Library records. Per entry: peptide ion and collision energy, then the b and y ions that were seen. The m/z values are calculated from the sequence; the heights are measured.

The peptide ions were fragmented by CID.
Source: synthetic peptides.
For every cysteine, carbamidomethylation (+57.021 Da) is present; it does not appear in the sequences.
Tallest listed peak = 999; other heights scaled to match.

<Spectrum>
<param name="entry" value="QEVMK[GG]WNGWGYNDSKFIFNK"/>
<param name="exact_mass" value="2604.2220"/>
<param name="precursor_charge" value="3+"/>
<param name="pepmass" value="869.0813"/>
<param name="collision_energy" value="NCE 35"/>
<mass_to_charge>258.108 261.156 357.177 398.739 408.224 442.255 458.721 488.217 499.769 515.742 521.308 544.253 556.790 637.293 638.322 665.803 666.833 668.377 730.355 747.335 759.872 788.383 796.472 804.357 845.405 883.504 905.386 916.435 938.444 969.434 998.531 1030.477 1042.968 1059.513 1087.499 1099.510 1112.573 1125.033 1173.044 1174.568 1230.066 1239.089 1273.578 1275.637 1330.600 1332.658 1493.663 1575.759</mass_to_charge>
<I>10 50 70 30 130 110 10 50 40 30 70 40 140 30 130 50 410 160 90 140 180 549 260 120 979 150 10 40 999 70 100 100 40 729 70 90 90 350 70 200 50 60 20 30 30 130 50 10</I>
<assignment>"b2" "y2" "b3" "y6 2+" "y3" "y7 2+" "b6 2+" "b4" "y8 2+" "b7 2+" "y4" "b8 2+" "y9 2+" "b9 2+" "y10 2+" "b10 2+" "y11 2+" "y5" "b5" "b11 2+" "y12 2+" "y13 2+" "y6" "b12 2+" "y14 2+" "y7" "b14 2+" "b6" "y15 2+" "b15 2+" "y8" "b7" "b16 2+" "y16 2+" "b8" "b17 2+" "y9" "y17 2+" "b18 2+" "y18 2+" "b19 2+" "y19 2+" "b9" "y10" "b10" "y11" "b11" "y13"</assignment>
</Spectrum>

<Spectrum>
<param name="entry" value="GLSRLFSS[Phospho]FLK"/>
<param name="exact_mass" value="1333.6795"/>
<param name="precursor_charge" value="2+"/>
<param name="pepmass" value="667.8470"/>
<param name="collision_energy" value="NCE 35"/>
<mass_to_charge>258.145 260.197 381.219 407.265 414.246 461.228 464.718 527.330 538.252 539.278 574.264 582.794 594.794 639.336 661.296 674.398 761.430 808.364 921.448 928.429 1075.497 1188.581</mass_to_charge>
<I>10 70 40 70 40 50 20 60 30 100 190 100 40 999 20 70 40 30 30 10 60 170</I>
<assignment>"b3" "y2" "b7 2+" "y3" "b4" "y7 2+" "b8 2+" "b5" "b9 2+" "y8 2+" "y4" "y9 2+" "b10 2+" "y10 2+" "y5" "b6" "b7" "y6" "y7" "b8" "b9" "b10"</assignment>
</Spectrum>

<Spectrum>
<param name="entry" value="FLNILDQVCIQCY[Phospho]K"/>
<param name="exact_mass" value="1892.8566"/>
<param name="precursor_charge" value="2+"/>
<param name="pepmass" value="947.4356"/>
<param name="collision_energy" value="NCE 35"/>
<mass_to_charge>375.203 390.142 488.287 550.173 601.371 678.232 703.796 716.398 760.338 791.316 817.359 844.456 951.346 1050.415 1103.555 1178.473 1216.639 1293.500 1344.698 1406.584 1504.729 1519.668 1633.711 1747.758</mass_to_charge>
<I>230 120 180 400 240 170 90 230 70 390 250 220 40 330 150 100 320 999 230 689 120 100 10 140</I>
<assignment>"b3" "y2" "b4" "y3" "b5" "y4" "y10 2+" "b6" "y11 2+" "y5" "y12 2+" "b7" "y6" "y7" "b9" "y8" "b10" "y9" "b11" "y10" "b12" "y11" "y12" "b13"</assignment>
</Spectrum>

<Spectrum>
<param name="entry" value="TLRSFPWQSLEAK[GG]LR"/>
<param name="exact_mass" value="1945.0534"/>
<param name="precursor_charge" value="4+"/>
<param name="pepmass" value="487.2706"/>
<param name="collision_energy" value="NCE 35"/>
<mass_to_charge>175.119 201.131 215.139 229.640 244.145 265.674 288.203 301.193 303.174 351.700 353.537 365.714 371.240 415.563 422.256 444.740 447.914 458.272 465.772 508.769 525.947 530.341 552.285 553.626 577.981 591.321 601.378 605.341 608.827 615.676 622.841 671.367 673.349 702.393 708.867 730.421 843.505 888.473 930.537</mass_to_charge>
<I>40 20 20 10 20 20 110 70 90 210 40 50 40 20 60 380 999 70 350 160 10 380 110 30 180 10 150 470 40 50 240 549 80 20 10 140 10 20 20</I>
<assignment>"y1" "y4 3+" "b2" "b4 2+" "y5 3+" "y3 2+" "y2" "y4 2+" "b5 2+" "b6 2+" "y8 3+" "y5 2+" "b3" "y9 3+" "y6 2+" "b7 2+" "y10 3+" "b4" "y7 2+" "b8 2+" "y12 3+" "y3" "b9 2+" "b13 3+" "y13 3+" "b14 3+" "y4" "b5" "b10 2+" "y14 3+" "y9 2+" "y10 2+" "b11 2+" "b6" "b12 2+" "y5" "y6" "b7" "y7"</assignment>
</Spectrum>

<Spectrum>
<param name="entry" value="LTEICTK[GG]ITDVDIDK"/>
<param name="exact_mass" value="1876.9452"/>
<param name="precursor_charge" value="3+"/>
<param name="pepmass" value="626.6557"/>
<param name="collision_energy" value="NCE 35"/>
<mass_to_charge>215.139 262.140 344.182 352.677 375.224 403.201 457.266 459.743 480.745 490.251 537.287 580.812 587.810 589.319 617.296 631.335 645.324 694.858 704.346 711.351 718.344 752.372 767.893 805.394 808.914 832.414 866.427 882.938 918.478 960.482 1073.566 1174.614</mass_to_charge>
<I>90 50 60 10 60 80 150 50 90 100 110 160 190 270 609 10 40 40 240 280 90 30 340 579 270 999 40 340 220 80 30 10</I>
<assignment>"b2" "y2" "b3" "y6 2+" "y3" "y7 2+" "b4" "y8 2+" "b7 2+" "y4" "b8 2+" "y9 2+" "b9 2+" "y5" "b5" "y10 2+" "b10 2+" "b11 2+" "y6" "y11 2+" "b6" "b12 2+" "y12 2+" "y7" "b13 2+" "y13 2+" "b14 2+" "y14 2+" "y8" "b7" "b8" "b9"</assignment>
</Spectrum>

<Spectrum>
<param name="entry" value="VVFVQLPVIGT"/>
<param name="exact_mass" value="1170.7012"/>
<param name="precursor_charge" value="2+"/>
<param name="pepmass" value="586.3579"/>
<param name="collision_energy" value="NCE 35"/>
<mass_to_charge>177.087 199.144 290.171 346.213 445.281 486.292 573.340 599.376 686.424 727.435 783.476 826.503 882.545 973.572 995.629 1052.650</mass_to_charge>
<I>40 40 80 100 110 949 250 330 999 80 20 60 260 40 390 100</I>
<assignment>"y2" "b2" "y3" "b3" "b4" "y5" "b5" "y6" "b6" "y7" "b7" "y8" "b8" "y9" "b9" "b10"</assignment>
</Spectrum>

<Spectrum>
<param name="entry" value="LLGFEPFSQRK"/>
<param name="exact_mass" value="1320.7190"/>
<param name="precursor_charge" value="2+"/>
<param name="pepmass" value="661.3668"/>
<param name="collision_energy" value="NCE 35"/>
<mass_to_charge>227.175 284.197 303.214 381.716 431.265 446.238 518.305 519.772 548.283 560.308 588.314 604.825 665.373 762.426 804.429 891.461 1038.537 1095.558 1175.621</mass_to_charge>
<I>40 50 20 100 40 30 70 70 769 100 50 280 10 999 20 240 30 240 40</I>
<assignment>"b2" "b3" "y2" "y6 2+" "b4" "y7 2+" "y4" "y8 2+" "y9 2+" "b5" "b10 2+" "y10 2+" "y5" "y6" "b7" "b8" "y8" "y9" "b10"</assignment>
</Spectrum>

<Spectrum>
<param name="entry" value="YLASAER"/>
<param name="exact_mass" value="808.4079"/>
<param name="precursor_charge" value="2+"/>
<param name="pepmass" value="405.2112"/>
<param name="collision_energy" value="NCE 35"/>
<mass_to_charge>175.119 277.155 304.162 348.192 375.199 435.224 462.231 506.261 533.268 646.352</mass_to_charge>
<I>10 509 20 80 80 20 130 120 999 40</I>
<assignment>"y1" "b2" "y2" "b3" "y3" "b4" "y4" "b5" "y5" "y6"</assignment>
</Spectrum>

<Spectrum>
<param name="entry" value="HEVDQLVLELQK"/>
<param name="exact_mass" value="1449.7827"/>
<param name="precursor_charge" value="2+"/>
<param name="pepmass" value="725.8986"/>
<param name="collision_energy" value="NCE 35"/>
<mass_to_charge>267.109 275.171 366.177 388.255 411.211 421.771 467.753 481.204 485.800 517.298 532.275 543.314 588.817 592.848 609.263 630.382 652.846 657.369 729.451 821.415 842.535 934.499 970.593 1063.542 1085.620 1176.626 1184.688 1304.684 1313.731</mass_to_charge>
<I>304 43 159 130 58 43 29 391 43 116 43 58 58 43 130 261 72 43 58 203 203 145 521 217 622 174 999 145 174</I>
<assignment>"b2" "y2" "b3" "y3" "b7 2+" "y7 2+" "b8 2+" "b4" "y8 2+" "y4" "b9 2+" "y9 2+" "b10 2+" "y10 2+" "b5" "y5" "b11 2+" "y11 2+" "y6" "b7" "y7" "b8" "y8" "b9" "y9" "b10" "y10" "b11" "y11"</assignment>
</Spectrum>

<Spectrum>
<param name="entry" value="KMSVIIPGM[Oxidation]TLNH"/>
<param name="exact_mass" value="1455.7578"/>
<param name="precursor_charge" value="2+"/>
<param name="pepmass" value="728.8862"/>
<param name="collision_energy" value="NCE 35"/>
<mass_to_charge>260.143 270.120 446.243 484.251 506.268 559.327 599.318 631.287 664.839 672.411 688.308 769.464 785.361 898.445 973.521 1011.529 1110.598 1187.653 1197.630 1301.696 1328.670</mass_to_charge>
<I>20 20 40 20 10 120 10 20 20 669 100 40 999 240 10 130 30 50 80 90 40</I>
<assignment>"b2" "y2" "b4" "y4" "y9 2+" "b5" "y11 2+" "y5" "y12 2+" "b6" "y6" "b7" "y7" "y8" "b9" "y9" "y10" "b11" "y11" "b12" "y12"</assignment>
</Spectrum>